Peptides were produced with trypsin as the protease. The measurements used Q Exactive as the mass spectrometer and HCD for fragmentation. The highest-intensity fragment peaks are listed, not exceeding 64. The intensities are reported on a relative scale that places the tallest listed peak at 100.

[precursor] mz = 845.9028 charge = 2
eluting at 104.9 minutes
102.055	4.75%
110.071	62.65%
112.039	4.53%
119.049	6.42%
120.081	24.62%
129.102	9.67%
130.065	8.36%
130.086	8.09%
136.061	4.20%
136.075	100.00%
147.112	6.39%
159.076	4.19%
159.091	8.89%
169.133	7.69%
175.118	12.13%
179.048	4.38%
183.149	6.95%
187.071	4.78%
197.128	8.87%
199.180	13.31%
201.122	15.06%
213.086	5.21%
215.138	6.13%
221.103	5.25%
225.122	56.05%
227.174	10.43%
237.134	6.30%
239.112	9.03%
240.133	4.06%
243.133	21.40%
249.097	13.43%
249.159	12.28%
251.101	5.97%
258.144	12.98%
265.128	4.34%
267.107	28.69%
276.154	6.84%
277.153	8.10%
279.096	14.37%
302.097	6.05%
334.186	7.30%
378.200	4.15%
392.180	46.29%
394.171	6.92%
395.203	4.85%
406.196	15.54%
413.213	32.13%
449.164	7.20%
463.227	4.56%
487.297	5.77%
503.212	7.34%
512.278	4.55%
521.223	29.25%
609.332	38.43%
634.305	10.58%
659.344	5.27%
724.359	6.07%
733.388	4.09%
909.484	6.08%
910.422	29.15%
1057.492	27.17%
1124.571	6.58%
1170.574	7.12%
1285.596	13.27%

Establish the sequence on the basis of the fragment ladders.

Precursor m/z 845.9028 at 2+ works out to 1689.791 Da neutral mass.

y series, read from the C-terminus, beginning at water plus a proton (19.018):
y1 147.112: +128.094 = K
y2 276.154: +129.042 = E
y3 413.213: +137.059 = H
y4 512.278: +99.065 = V
y5 609.332: +97.054 = P
y6 724.359: +115.027 = D
y 910.422: +186.063 = a mass that would fit W, or A + D, or E + G
y 1057.492: +147.070 = F
y 1170.574: +113.082 = L/I
y 1285.596: +115.022 = D
The whole peptide (MH+) lies 405.20 above the last y ion, matching an unread stretch

b series | from N-terminus | start H+ (1.007):
b2 243.133: +242.126 = a mass that would fit E + L/I, or K + N
b3 406.196: +163.063 = Y
b4 521.223: +115.027 = D
b5 634.305: +113.082 = L/I

These singly charged ions give only part of the sequence: [gap 242.126]YDLF[gap 186.063]DPVHEK. L = Leu or Ile.

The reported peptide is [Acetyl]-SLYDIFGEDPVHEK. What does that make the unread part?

- [Acetyl]-SL: calculated 242.127, observed 242.126
- GE: calculated 186.064, observed 186.063
Calculated mass 1689.789 Da; observed 1689.791 Da.

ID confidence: secure
Fragment matches: 102.055 = a1, 110.071 = immonium H, 120.081 = immonium F, 129.102 = y1-H2O, 130.086 = y1-NH3, 136.075 = immonium Y, 147.112 = y1, 159.076 = GE-CO internal, 169.133 = PV-CO internal, 187.071 = GE internal, 197.128 = PV internal, 213.086 = DP internal, 215.138 = a2, 225.122 = b2-H2O, 237.134 = VH internal, 239.112 = HE-CO internal, 243.133 = b2, 249.097 = HE-H2O internal, 249.159 = LY-CO internal, 251.101 = YD-CO internal, 258.144 = y2-H2O, 267.107 = HE internal, 276.154 = y2, 277.153 = LY internal, 279.096 = YD internal, 302.097 = GED internal, 334.186 = PVH internal, 378.200 = a3, 392.180 = LYD internal, 395.203 = y3-H2O, 406.196 = b3, 413.213 = y3, 449.164 = FGED internal, 463.227 = PVHE internal, 503.212 = b4-H2O, 512.278 = y4, 521.223 = b4, 609.332 = y5, 634.305 = b5, 724.359 = y6, 910.422 = y8, 1057.492 = y9, 1170.574 = y10, 1285.596 = y11